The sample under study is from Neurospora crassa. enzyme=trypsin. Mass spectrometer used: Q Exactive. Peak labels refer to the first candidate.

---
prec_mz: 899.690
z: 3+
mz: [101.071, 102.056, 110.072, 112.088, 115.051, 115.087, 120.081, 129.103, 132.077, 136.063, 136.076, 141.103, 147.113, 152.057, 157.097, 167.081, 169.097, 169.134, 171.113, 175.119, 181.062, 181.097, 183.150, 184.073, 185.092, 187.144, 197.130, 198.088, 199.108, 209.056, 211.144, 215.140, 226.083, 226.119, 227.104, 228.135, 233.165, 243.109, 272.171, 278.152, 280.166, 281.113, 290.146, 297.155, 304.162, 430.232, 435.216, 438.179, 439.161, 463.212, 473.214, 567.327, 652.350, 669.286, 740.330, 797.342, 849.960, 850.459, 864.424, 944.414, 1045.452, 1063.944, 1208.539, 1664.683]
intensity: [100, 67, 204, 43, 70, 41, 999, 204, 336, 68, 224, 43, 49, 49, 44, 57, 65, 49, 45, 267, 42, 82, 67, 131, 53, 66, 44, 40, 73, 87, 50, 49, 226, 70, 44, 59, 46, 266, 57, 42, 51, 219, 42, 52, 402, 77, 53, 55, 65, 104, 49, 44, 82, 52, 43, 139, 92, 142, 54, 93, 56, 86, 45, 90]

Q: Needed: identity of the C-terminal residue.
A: R = arginine.

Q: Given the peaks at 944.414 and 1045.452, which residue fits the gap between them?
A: Between the peaks lies a gap of 101.038, matching threonine (T), for which the residue mass is 101.048.

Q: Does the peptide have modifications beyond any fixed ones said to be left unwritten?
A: Yes. The peptide carries the following: phosphorylation on T4.

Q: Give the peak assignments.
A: 175.12: y1 +R | 304.16: y2 +E | 669.29: y5 +SYD | 740.33: y6 +A | 797.34: y7 +G | 944.41: y8 +F | 1045.45: y9 +T | 1208.54: y10 +Y | 1664.68: y14 | 1063.94: y18++ | 243.11: b2 +NQ | 226.08: b2-NH3 | 473.21: b4-H3PO4 | 199.11: int(PE-CO) | 227.10: int(PE) | 463.21: int(PPMH) | 101.07: imm. Q | 102.06: imm. E | 110.07: imm. H | 112.09: imm. R-NH3 | 120.08: imm. F | 136.08: imm. Y

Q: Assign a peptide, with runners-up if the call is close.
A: NQFT(+79.97)PPMHPEDDYTFGASYDER
P(correct): 99%
Other contenders: none close

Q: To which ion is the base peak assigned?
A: Ion: imm. F. m/z: 120.081. Corresponds to the immonium ion of phenylalanine.

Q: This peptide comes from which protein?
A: BZIP domain-containing protein (NCU04058, Q7RZF9), residues 144 to 165.

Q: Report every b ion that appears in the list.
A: b2.

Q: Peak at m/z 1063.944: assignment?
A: Ion y18++ is the peak at m/z 1063.944: the last 18 residues (PPMHPEDDYTFGASYDER), charge 2+.